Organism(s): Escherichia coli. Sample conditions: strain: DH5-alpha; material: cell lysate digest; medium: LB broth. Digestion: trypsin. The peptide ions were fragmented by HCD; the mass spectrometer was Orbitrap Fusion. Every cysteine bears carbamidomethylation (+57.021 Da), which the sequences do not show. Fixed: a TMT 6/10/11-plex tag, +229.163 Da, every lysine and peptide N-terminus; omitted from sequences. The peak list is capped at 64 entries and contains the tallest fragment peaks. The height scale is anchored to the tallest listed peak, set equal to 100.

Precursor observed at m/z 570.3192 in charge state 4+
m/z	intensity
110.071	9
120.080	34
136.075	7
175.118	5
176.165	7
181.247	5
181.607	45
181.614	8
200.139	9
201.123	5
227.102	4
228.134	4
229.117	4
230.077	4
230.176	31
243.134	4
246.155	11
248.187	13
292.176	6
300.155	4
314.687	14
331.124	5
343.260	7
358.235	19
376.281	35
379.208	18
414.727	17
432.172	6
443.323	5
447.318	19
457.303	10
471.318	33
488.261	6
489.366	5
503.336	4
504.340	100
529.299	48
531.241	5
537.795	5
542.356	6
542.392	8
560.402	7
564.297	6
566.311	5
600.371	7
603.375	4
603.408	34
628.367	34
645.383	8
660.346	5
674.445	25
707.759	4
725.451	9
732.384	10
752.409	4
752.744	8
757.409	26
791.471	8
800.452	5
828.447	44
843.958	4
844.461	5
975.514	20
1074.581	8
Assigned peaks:
120.080 → Imm-F
230.077 → internal DN
300.155 → internal VEA
358.235 → b2
376.281 → y1
447.318 → y2
504.340 → y3
529.299 → b4
600.371 → a5
603.408 → y4
628.367 → b5
674.445 → y5
757.409 → b6
800.452 → a7
828.447 → b7
975.514 → b8
1074.581 → b9
Top hit: AGGNVEAFVTTDNVAVGAK, 0.99
Modifications: only the fixed ones
Chemical formula: C94[13C]8H166N24[15N]2O32
Calculated monoisotopic mass: 2277.2371 Da
Precursor error: +4.7 ppm
Backbone bonds with an ion: 12 of 18
From protein: D-allose-binding periplasmic protein (alsB, P39265)
Position in protein: 125-143
Measured neutral mass: 2277.248 Da